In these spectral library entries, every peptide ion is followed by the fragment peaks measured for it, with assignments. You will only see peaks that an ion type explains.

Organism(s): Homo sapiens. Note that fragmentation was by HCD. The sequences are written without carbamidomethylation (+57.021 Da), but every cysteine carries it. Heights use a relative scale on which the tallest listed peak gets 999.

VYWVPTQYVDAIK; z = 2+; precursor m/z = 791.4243
pk 235.144 162 [a2]
pk 258.161 118 [internal WV-CO]
pk 263.139 207 [b2]
pk 286.155 26 [internal WV]
pk 309.155 26 [internal PTQ-H2O]
pk 327.166 37 [internal PTQ]
pk 350.149 61 [internal YW]
pk 446.261 36 [y4]
pk 449.218 387 [b3]
pk 490.230 37 [internal PTQY]
pk 517.781 108 [y9²⁺]
pk 520.293 30 [a4]
pk 548.286 57 [b4]
pk 567.314 26 [y10²⁺]
pk 589.300 48 [internal PTQYV]
pk 704.325 71 [internal PTQYVD]
pk 708.394 46 [y6]
pk 836.447 23 [y7]
pk 937.501 43 [y8]
pk 1016.540 35 [y9-H2O]
pk 1034.550 999 [y9]
pk 1133.619 138 [y10]
pk 1319.698 91 [y11]
Posterior probability: 0.99